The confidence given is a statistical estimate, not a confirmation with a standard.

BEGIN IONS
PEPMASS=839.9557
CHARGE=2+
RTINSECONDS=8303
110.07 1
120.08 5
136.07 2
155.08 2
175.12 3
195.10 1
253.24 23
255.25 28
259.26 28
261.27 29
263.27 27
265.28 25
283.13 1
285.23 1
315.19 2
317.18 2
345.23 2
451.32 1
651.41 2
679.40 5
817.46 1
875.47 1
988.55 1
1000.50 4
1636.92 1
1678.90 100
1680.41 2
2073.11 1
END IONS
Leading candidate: (tmtpro)-GLGFPPC(cam)LGGPFR
Reliability: 0.60
Also possible: anything else, 0.40
Assignments:
120.08  imm F
175.12  y1
679.40  b4
1000.50  y9
1678.90  p

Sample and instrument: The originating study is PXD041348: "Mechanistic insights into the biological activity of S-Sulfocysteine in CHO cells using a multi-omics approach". Taxon: Cricetulus griseus. Sample conditions: run type: fraction series; strain: CHO-K1 GS; material: cells; extract: tryptic peptides, high pH reversed-phase fraction; fraction: fraction 4. Digestion protease: trypsin. The mass spectrometer was timsTOF Pro.